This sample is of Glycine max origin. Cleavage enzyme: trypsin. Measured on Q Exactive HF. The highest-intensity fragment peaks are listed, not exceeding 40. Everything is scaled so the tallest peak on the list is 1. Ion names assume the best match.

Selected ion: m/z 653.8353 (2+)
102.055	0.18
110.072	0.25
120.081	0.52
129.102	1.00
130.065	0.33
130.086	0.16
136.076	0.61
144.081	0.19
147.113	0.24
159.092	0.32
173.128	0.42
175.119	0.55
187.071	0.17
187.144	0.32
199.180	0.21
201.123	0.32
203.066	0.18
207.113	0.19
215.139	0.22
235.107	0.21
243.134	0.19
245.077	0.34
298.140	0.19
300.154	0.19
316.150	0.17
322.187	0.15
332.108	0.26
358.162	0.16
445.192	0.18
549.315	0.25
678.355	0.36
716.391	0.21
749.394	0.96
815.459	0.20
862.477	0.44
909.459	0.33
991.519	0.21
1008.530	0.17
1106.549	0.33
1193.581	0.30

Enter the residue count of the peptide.
11 amino acid residues.

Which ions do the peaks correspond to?
175.12 y1+ | 322.19 y2+ | 549.32 y4+ | 678.36 y5+ | 749.39 y6+ | 862.48 y7+ | 991.52 y8+ | 1106.55 y9+ | 1193.58 y10+ | 201.12 b2+ | 316.15 b3+ | 445.19 b4+ | 298.14 b3-H2O+ | 173.13 a2+ | 203.07 int(SD) | 215.14 int(EL-CO) | 243.13 int(EL) | 245.08 int(DE) | 332.11 int(SDE) | 358.16 int(DEL) | 102.06 imm E | 120.08 imm F

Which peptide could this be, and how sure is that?
LSDELAENLFR
P(correct): 99%

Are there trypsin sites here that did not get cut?
None present.